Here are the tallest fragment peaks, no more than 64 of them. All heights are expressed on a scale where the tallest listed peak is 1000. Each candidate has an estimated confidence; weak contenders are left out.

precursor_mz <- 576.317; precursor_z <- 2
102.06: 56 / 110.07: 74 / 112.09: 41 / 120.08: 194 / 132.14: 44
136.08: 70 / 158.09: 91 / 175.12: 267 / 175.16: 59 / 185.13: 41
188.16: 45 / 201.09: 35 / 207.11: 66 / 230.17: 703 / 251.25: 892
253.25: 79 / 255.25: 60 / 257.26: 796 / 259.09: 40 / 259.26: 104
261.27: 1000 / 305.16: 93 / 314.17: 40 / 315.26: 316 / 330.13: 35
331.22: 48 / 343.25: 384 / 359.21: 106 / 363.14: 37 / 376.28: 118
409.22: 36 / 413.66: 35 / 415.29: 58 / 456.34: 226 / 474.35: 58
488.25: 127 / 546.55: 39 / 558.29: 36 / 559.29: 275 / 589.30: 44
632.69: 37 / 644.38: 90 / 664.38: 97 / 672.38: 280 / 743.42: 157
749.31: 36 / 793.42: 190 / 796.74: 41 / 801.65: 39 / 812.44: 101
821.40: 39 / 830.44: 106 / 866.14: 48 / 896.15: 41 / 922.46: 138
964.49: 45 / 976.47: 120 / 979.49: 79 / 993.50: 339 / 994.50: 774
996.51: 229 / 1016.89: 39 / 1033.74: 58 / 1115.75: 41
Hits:
1) [TMT6plex]-EEALASFR (prob. 0.99)
Calculated mass: 1150.6185 Da
Intensity explained: 31%
Backbone bonds with an ion: 7 of 7
Protein match: RNA helicase (MGAL_10B055358, A0A8B6C6W9)
Position in protein: 648-655
Protein's organism: Mytilus galloprovincialis
Observed mass: 1150.619 Da
Assignments: 102.06 (immonium E); 112.09 (immonium R-NH3); 120.08 (immonium F); 158.09 (y1-NH3); 175.12 (y1); 230.17 (cleaved tag); 305.16 (y2-NH3); 314.17 (internal-EAL); 331.22 (a1); 359.21 (b1); 409.22 (y3); 488.25 (b2); 559.29 (b3); 644.38 (a4); 664.38 (y6); 672.38 (b4); 743.42 (b5); 793.42 (y7); 812.44 (b6-H2O); 830.44 (b6)

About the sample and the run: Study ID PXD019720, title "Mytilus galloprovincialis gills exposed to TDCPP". The analysed material came from Mytilus galloprovincialis. Conditions of this sample: run type: fraction series; material: gills; mixed conditions: control, solvent control (acetone) and TDCPP 10 µg/L at 7 and 28 days; extract: high pH reversed-phase peptide fraction; fraction: fraction 4. Digestion: trypsin. The experiment used LTQ Orbitrap Elite as its mass spectrometer.